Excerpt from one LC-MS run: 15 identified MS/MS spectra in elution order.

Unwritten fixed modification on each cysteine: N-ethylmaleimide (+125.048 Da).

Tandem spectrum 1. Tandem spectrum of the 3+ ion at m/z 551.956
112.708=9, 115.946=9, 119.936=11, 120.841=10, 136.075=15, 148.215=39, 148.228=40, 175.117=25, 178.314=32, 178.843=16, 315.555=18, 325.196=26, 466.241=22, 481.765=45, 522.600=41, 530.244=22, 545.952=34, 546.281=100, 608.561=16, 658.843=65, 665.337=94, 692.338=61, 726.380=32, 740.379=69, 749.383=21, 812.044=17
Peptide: APRPGQAQRPEGAYR, probable, 90%
Observed mass: 1652.846 Da
Fragment annotation: {"y1": 175.117, "y4": 466.241, "y6": 692.338, "y12++": 665.337, "b3": 325.196, "b9++": 481.765, "b13++": 658.843, "b14++": 740.379, "precursor-H2O+++": 545.952, "precursor-NH3+++": 546.281, "imm(Y)": 136.075}

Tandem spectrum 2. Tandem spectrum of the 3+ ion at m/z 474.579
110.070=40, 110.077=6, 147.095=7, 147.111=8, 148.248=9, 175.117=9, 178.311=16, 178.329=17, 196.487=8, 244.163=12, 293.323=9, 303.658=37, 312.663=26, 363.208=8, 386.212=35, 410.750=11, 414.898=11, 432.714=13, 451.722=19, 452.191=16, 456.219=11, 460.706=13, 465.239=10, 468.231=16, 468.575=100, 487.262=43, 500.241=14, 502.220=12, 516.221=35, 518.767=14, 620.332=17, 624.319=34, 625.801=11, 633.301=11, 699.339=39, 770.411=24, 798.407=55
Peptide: IRDDAAGVHTPNR, confident, 99%
Observed mass: 1420.715 Da
Fragment annotation: {"y1": 175.117, "y3": 386.212, "y4": 487.262, "y5": 624.319, "y5++": 312.663, "b4": 500.241, "b7": 699.339, "b8": 798.407, "b9++": 468.231, "b10++": 518.767, "y5-H2O++": 303.658, "a8": 770.411, "precursor-H2O+++": 468.575, "imm(H)": 110.070}

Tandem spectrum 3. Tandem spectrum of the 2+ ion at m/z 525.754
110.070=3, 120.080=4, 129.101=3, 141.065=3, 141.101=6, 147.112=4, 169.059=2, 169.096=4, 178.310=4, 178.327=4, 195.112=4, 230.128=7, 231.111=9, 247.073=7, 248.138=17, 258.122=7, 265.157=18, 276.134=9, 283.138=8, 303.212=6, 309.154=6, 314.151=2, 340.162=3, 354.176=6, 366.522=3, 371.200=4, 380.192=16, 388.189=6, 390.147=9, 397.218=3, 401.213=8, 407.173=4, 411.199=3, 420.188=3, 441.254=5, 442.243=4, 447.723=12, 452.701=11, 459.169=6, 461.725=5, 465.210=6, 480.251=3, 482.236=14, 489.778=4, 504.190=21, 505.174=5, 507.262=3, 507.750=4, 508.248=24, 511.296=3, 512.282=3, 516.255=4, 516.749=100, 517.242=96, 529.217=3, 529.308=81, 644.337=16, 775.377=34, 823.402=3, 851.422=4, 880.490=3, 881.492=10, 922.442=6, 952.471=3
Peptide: QFMDPERK, confident, 99%
Observed mass: 1049.493 Da
Fragment annotation: {"y1": 147.112, "y2": 303.212, "y4": 529.308, "y4++": 265.157, "y5": 644.337, "y6": 775.377, "y6++": 388.189, "y7": 922.442, "y7++": 461.725, "b2": 276.134, "b3": 407.173, "b7++": 452.701, "y1-H2O": 129.101, "y4-H2O": 511.296, "y4-NH3": 512.282, "b2-H2O": 258.122, "b3-NH3": 390.147, "b4-H2O": 504.190, "b4-NH3": 505.174, "a2": 248.138, "precursor-H2O++": 516.749, "precursor-NH3++": 517.242, "int. MD": 247.073, "imm(F)": 120.080}

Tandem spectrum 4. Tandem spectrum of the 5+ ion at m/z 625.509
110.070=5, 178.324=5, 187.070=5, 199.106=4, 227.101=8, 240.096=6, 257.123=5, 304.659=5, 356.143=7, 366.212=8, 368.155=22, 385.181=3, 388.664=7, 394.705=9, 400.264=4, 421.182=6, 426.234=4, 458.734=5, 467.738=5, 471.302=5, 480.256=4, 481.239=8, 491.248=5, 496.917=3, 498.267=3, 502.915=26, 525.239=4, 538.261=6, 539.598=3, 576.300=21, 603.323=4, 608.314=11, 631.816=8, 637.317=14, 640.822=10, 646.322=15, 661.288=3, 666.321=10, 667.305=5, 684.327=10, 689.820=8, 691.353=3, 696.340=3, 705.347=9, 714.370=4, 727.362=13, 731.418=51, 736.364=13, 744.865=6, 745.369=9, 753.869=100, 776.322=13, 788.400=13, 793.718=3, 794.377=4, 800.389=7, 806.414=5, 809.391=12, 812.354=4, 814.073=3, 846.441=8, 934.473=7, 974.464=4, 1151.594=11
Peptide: QQQLGEPPRQEPTQPEEPAHDPYAPRK, confident, 99%
Observed mass: 3122.509 Da
Fragment annotation: {"y3": 400.264, "y4": 471.302, "y6": 731.418, "y6++": 366.212, "y7": 846.441, "y10": 1151.594, "y10++": 576.300, "y11++": 640.822, "y12++": 705.347, "y13++": 753.869, "y13+++": 502.915, "y21+++": 814.073, "b2": 257.123, "b3": 385.181, "b4": 498.267, "b6": 684.327, "b11++": 646.322, "b13++": 745.369, "b14++": 809.391, "y11-H2O++": 631.816, "y12-H2O++": 696.340, "y13-H2O++": 744.865, "b2-NH3": 240.096, "b3-NH3": 368.155, "b4-H2O": 480.256, "b4-NH3": 481.239, "b5-NH3": 538.261, "b6-H2O": 666.321, "b6-NH3": 667.305, "b11-H2O++": 637.317, "b13-H2O++": 736.364, "b14-H2O++": 800.389, "int. GE": 187.070, "int. PT": 199.106, "int. EP": 227.101, "int. PEE": 356.143, "int. PAHD": 421.182, "int. PPRQE": 608.314, "int. PEEPAH": 661.288, "imm(H)": 110.070}

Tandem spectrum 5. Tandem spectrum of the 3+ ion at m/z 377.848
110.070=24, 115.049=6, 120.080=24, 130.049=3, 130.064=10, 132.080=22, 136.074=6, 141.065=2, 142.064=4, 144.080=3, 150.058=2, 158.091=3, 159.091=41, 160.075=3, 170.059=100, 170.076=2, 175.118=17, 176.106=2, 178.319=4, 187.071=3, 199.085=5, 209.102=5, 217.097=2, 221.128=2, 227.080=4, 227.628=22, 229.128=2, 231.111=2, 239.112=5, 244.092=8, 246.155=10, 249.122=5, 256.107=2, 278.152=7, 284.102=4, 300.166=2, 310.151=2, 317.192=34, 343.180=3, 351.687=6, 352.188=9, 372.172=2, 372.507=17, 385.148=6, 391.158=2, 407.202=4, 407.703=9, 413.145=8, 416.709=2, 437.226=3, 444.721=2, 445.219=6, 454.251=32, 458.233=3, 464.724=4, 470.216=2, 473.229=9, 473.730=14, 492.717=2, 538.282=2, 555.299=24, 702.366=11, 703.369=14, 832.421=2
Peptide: WGGEFTHAAR, confident, 99%
Observed mass: 1130.522 Da
Fragment annotation: {"y1": 175.118, "y2": 246.155, "y3": 317.192, "y4": 454.251, "y4++": 227.628, "y5": 555.299, "y5++": 278.152, "y6": 702.366, "y6++": 351.687, "y8++": 444.721, "y9++": 473.229, "y1-NH3": 158.091, "y2-NH3": 229.128, "y3-NH3": 300.166, "y4-NH3": 437.226, "y7-H2O++": 407.202, "precursor-NH3+++": 372.172, "int. GG": 115.049, "int. GE": 187.071, "int. HA": 209.102, "int. FT-CO": 221.128, "int. FT-H2O": 231.111, "int. TH": 239.112, "int. GGE": 244.092, "int. FT": 249.122, "int. THA": 310.151, "int. GGEF": 391.158, "imm(H)": 110.070, "imm(F)": 120.080, "imm(W)": 159.091}

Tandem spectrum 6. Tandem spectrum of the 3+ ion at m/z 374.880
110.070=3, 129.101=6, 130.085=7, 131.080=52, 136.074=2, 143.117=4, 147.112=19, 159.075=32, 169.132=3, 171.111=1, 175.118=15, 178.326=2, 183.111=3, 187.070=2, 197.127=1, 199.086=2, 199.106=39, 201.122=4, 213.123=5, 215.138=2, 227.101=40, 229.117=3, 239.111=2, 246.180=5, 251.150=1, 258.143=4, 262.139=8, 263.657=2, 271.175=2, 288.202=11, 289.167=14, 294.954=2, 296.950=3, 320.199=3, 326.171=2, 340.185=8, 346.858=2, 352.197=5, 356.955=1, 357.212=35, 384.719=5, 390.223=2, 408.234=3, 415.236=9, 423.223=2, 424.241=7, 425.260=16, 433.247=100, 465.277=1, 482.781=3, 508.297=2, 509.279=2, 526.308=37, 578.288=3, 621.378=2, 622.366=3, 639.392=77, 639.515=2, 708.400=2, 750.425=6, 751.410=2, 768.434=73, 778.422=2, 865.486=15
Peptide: SAVPELTHLR, confident, 99%
Observed mass: 1121.618 Da
Fragment annotation: {"y1": 175.118, "y2": 288.202, "y3": 425.260, "y4": 526.308, "y4++": 263.657, "y5": 639.392, "y5++": 320.199, "y6": 768.434, "y6++": 384.719, "y7": 865.486, "y7++": 433.247, "y7+++": 289.167, "y8++": 482.781, "b2": 159.075, "b3": 258.143, "y2-NH3": 271.175, "y3-NH3": 408.234, "y4-H2O": 508.297, "y4-NH3": 509.279, "y5-H2O": 621.378, "y5-NH3": 622.366, "y6-H2O": 750.425, "y6-NH3": 751.410, "y7-H2O++": 424.241, "a2": 131.080, "int. AV-CO": 143.117, "int. VP-CO": 169.132, "int. AV": 171.111, "int. VP": 197.127, "int. PE-CO": 199.106, "int. LT": 215.138, "int. PE": 227.101, "int. TH": 239.111, "int. HL": 251.150, "int. VPE": 326.171, "int. PEL": 340.185, "int. LTH": 352.197, "int. LTHL": 465.277, "int. PELTH": 578.288, "imm(H)": 110.070}

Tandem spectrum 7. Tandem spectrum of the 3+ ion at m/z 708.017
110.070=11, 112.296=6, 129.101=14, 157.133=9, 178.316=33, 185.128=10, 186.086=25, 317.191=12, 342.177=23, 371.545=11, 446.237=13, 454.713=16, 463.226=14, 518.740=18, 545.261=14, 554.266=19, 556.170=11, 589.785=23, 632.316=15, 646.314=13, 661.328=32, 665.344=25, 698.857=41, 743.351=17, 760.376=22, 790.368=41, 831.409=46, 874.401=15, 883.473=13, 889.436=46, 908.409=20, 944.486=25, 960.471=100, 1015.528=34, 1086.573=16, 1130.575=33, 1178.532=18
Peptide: SQHQLAQDQAALAQWNANK, confident, 99%
Observed mass: 2121.029 Da
Fragment annotation: {"y4": 446.237, "y5": 632.316, "y6": 760.376, "y7": 831.409, "y8": 944.486, "y9": 1015.528, "y10": 1086.573, "b6": 665.344, "b8": 908.409, "b8++": 454.713, "b9++": 518.740, "b10++": 554.266, "b11": 1178.532, "b11++": 589.785, "b12++": 646.314, "y1-H2O": 129.101, "y6-NH3": 743.351, "b10-H2O++": 545.261, "int. LA-CO": 157.133, "int. LA": 185.128, "imm(H)": 110.070}
Apparently also in the isolation window: ANVGIAVEGATDAAR (2+, m/z 707.87): b2 186.086, y3 317.191, b4 342.177, y7 661.328, y8 790.368, y9 889.436, y10 960.471, y12 1130.575

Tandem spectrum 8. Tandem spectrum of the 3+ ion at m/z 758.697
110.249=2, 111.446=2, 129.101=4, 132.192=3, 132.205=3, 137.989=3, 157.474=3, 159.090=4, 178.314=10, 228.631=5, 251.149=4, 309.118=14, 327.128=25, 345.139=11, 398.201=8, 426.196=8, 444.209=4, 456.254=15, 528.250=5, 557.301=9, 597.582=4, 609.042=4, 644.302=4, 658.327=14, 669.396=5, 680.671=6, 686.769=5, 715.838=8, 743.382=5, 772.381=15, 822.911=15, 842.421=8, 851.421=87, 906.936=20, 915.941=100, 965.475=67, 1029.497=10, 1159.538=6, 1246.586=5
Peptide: ESQVEGTLDRPSTMWTPPSR, confident, 99%
Observed mass: 2273.069 Da
Fragment annotation: {"y4": 456.254, "y4++": 228.631, "y5": 557.301, "y6": 743.382, "y10": 1159.538, "y11++": 658.327, "y12++": 715.838, "y13++": 772.381, "y14++": 822.911, "y15++": 851.421, "y16++": 915.941, "y17++": 965.475, "y18++": 1029.497, "b3": 345.139, "b4": 444.209, "y15-H2O++": 842.421, "y16-H2O++": 906.936, "b3-H2O": 327.128, "b4-H2O": 426.196, "imm(W)": 159.090}

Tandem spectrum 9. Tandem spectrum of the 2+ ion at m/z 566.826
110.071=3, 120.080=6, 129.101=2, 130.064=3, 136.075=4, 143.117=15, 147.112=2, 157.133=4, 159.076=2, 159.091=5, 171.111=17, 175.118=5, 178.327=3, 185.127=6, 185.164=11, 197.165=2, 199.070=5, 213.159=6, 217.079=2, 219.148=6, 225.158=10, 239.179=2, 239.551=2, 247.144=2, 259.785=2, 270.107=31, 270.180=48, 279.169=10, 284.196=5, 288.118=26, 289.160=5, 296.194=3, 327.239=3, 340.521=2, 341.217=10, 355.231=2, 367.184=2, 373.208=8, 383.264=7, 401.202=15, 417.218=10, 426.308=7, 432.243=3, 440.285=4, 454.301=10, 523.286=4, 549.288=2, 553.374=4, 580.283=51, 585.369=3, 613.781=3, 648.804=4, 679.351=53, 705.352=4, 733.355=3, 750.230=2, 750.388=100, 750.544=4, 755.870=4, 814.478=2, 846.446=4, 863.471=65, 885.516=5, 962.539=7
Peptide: GLVLAVYQNR, confident, 99%
Observed mass: 1131.637 Da
Fragment annotation: {"y1": 175.118, "y2": 289.160, "y3": 417.218, "y4": 580.283, "y5": 679.351, "y6": 750.388, "y7": 863.471, "y7++": 432.243, "y8": 962.539, "b2": 171.111, "b3": 270.180, "b4": 383.264, "b5": 454.301, "b6": 553.374, "y6-NH3": 733.355, "y6-NH3++": 367.184, "y7-NH3": 846.446, "a2": 143.117, "a5": 426.308, "int. LA-CO": 157.133, "int. LA": 185.127, "int. LV-CO": 185.164, "int. LV": 213.159, "int. VLA": 284.196, "imm(Y)": 136.075}

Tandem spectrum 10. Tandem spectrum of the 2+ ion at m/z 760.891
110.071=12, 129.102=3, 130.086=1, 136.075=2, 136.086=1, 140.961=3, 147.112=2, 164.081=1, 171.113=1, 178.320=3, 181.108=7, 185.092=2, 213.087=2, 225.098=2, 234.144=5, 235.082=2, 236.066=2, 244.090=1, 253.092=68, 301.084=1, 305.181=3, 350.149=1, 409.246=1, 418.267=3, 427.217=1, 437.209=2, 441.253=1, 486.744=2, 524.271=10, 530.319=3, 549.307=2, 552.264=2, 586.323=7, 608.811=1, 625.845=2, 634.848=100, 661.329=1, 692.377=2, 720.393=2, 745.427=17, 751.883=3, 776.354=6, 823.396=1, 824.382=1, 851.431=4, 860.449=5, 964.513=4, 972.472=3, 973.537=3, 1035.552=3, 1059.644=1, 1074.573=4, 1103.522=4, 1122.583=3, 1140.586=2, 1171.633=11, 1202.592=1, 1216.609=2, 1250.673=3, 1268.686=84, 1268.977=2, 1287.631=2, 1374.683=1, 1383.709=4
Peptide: HDPPTIDPVMLASK, confident, 99%
Observed mass: 1519.767 Da
Fragment annotation: {"y1": 147.112, "y2": 234.144, "y3": 305.181, "y4": 418.267, "y5": 549.307, "y7": 745.427, "y8": 860.449, "y9": 973.537, "y10": 1074.573, "y11": 1171.633, "y11++": 586.323, "y12": 1268.686, "y12++": 634.848, "y13": 1383.709, "b2": 253.092, "b3": 350.149, "b6": 661.329, "b7": 776.354, "b8++": 437.209, "b9": 972.472, "b9++": 486.744, "b10": 1103.522, "b10++": 552.264, "b11": 1216.609, "b11++": 608.811, "b12": 1287.631, "b13": 1374.683, "y1-H2O": 129.102, "y1-NH3": 130.086, "y12-H2O": 1250.673, "y12-H2O++": 625.845, "b2-H2O": 235.082, "a2": 225.098, "precursor-H2O++": 751.883, "int. DP-CO": 185.092, "int. DP": 213.087, "int. PPTI": 409.246, "int. PTID": 427.217, "int. PVML": 441.253, "int. PPTID": 524.271, "imm(H)": 110.071}

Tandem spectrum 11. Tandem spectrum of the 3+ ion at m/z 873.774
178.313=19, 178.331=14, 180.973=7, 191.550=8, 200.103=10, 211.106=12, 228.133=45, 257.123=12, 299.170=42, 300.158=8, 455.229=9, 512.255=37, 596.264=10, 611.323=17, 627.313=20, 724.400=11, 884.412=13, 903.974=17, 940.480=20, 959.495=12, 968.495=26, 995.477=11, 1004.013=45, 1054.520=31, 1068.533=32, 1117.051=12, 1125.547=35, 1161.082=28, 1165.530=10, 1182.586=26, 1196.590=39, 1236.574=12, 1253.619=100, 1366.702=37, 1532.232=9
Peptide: LNAANEAEAQQLIAQNSELVGHGNK, confident, 99%
Observed mass: 2618.300 Da
Fragment annotation: {"y4": 455.229, "y5": 512.255, "y6": 611.323, "y7": 724.400, "y9": 940.480, "y10": 1054.520, "y11": 1182.586, "y12++": 627.313, "y17++": 903.974, "y18++": 968.495, "y19++": 1004.013, "y20++": 1068.533, "y21++": 1125.547, "y22++": 1161.082, "y23++": 1196.590, "b2": 228.133, "b3": 299.170, "b9": 884.412, "b12": 1253.619, "b13": 1366.702, "y18-H2O++": 959.495, "y21-NH3++": 1117.051, "b2-NH3": 211.106, "b6-NH3": 596.264, "b12-NH3": 1236.574, "int. AQ": 200.103, "int. QQ": 257.123}

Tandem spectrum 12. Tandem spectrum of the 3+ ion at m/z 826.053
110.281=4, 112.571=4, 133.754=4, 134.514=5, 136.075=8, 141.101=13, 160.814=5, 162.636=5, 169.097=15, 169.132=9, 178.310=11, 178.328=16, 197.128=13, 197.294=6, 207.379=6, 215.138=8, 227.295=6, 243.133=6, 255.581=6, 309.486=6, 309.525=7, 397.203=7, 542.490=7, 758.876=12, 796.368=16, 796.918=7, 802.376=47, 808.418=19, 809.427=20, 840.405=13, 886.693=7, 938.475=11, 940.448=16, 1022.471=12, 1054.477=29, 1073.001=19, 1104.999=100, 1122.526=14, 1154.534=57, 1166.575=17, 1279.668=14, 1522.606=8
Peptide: APVTCAEYGDRYTLM(ox)GPLSYK, probable, 90%
Observed mass: 2475.137 Da
Fragment annotation: {"y3": 397.203, "y13++": 758.876, "y14++": 840.405, "y16++": 940.448, "y17++": 1054.477, "y18++": 1104.999, "y19++": 1154.534, "y20+++": 802.376, "b2": 169.097, "y17-CH4SO++": 1022.471, "y18-CH4SO++": 1073.001, "a2": 141.101, "int. PV-CO": 169.132, "int. PV": 197.128, "int. TL": 215.138, "imm(Y)": 136.075}

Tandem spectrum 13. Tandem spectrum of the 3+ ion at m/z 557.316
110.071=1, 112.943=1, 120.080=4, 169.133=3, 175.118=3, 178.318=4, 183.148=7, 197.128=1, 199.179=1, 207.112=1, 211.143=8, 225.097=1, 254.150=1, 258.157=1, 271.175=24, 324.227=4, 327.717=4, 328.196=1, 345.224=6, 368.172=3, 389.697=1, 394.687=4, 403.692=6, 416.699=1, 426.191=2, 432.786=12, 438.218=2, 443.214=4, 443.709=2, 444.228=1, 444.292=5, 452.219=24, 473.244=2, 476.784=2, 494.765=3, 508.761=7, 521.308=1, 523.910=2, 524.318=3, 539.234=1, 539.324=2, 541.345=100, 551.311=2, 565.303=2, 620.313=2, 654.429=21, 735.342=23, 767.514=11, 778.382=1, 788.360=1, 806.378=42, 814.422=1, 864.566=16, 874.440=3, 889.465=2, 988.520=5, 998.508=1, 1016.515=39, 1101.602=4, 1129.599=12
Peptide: TRQSFDAPLLPVGLR, confident, 99%
Observed mass: 1668.926 Da
Fragment annotation: {"y1": 175.118, "y3": 345.224, "y4": 444.292, "y5": 541.345, "y5++": 271.175, "y6": 654.429, "y6++": 327.717, "y7": 767.514, "y8": 864.566, "y8++": 432.786, "b2": 258.157, "b4": 473.244, "b5": 620.313, "b6": 735.342, "b6++": 368.172, "b7": 806.378, "b7++": 403.692, "b8++": 452.219, "b9": 1016.515, "b9++": 508.761, "b10": 1129.599, "b10++": 565.303, "y3-NH3": 328.196, "y5-NH3": 524.318, "b7-H2O": 788.360, "b7-H2O++": 394.687, "b8-H2O++": 443.214, "b8-NH3++": 443.709, "b9-H2O": 998.508, "a7": 778.382, "a9": 988.520, "a10": 1101.602, "precursor-H2O+++": 551.311, "int. PV-CO": 169.133, "int. PL-CO": 183.148, "int. PV": 197.128, "int. PL": 211.143, "int. PVG": 254.150, "int. PLL": 324.227, "imm(F)": 120.080}

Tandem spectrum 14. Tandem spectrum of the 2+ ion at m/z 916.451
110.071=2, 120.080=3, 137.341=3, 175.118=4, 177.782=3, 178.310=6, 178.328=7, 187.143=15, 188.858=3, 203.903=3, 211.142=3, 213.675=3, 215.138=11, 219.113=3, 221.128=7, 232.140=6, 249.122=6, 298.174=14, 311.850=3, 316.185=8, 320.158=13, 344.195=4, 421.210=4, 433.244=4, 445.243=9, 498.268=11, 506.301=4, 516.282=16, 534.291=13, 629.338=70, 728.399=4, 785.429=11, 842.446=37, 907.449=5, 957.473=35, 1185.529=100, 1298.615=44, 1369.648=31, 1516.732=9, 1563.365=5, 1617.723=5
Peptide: TLTFAICDGGVPSNVGR, confident, 99%
Observed mass: 1830.887 Da
Fragment annotation: {"y1": 175.118, "y2": 232.140, "y6": 629.338, "y7": 728.399, "y8": 785.429, "y9": 842.446, "y10": 957.473, "y11": 1185.529, "y12": 1298.615, "y13": 1369.648, "b2": 215.138, "b3": 316.185, "b5": 534.291, "b3-H2O": 298.174, "b5-H2O": 516.282, "a2": 187.143, "precursor-H2O++": 907.449, "int. FA": 219.113, "int. TF-CO": 221.128, "int. TF": 249.122, "int. TFA": 320.158, "int. LTFA": 433.244, "imm(F)": 120.080}

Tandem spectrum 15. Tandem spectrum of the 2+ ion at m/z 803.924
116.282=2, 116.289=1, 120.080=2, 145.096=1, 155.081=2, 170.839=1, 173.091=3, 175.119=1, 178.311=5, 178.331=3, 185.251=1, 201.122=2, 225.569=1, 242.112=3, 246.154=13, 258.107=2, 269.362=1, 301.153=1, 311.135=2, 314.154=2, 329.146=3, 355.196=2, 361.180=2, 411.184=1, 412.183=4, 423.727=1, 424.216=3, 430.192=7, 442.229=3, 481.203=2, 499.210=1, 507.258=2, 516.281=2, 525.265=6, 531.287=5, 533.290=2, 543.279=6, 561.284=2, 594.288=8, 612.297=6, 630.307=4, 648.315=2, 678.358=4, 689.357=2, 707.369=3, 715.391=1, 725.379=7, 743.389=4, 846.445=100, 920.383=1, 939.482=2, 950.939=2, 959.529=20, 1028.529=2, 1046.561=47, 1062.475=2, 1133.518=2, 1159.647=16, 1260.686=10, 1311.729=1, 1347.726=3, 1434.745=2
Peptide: ATSSTLSLPAFGLDAR, confident, 99%
Observed mass: 1605.833 Da
Fragment annotation: {"y1": 175.119, "y2": 246.154, "y3": 361.180, "y5": 531.287, "y6": 678.358, "y8": 846.445, "y8++": 423.727, "y9": 959.529, "y10": 1046.561, "y11": 1159.647, "y12": 1260.686, "y13": 1347.726, "y14": 1434.745, "b2": 173.091, "b6": 561.284, "b7": 648.315, "b2-H2O": 155.081, "b3-H2O": 242.112, "b4-H2O": 329.146, "b5-H2O": 430.192, "b6-H2O": 543.279, "b7-H2O": 630.307, "b8-H2O": 743.389, "a2": 145.096, "a6": 533.290, "int. LS": 201.122, "imm(F)": 120.080}

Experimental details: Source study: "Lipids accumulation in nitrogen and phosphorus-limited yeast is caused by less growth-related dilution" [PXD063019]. The study covers Yarrowia lipolytica and Rhodotorula toruloides. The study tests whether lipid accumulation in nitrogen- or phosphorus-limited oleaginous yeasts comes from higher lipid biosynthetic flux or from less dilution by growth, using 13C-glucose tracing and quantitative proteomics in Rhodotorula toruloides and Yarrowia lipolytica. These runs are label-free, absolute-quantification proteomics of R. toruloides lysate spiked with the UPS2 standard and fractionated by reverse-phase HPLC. The sample: strain: IFO0880; material: cells; method: label-free data-dependent acquisition, Orbitrap Fusion Lumos. Proteins were subjected to digestion with trypsin. The data were collected using HCD fragmentation.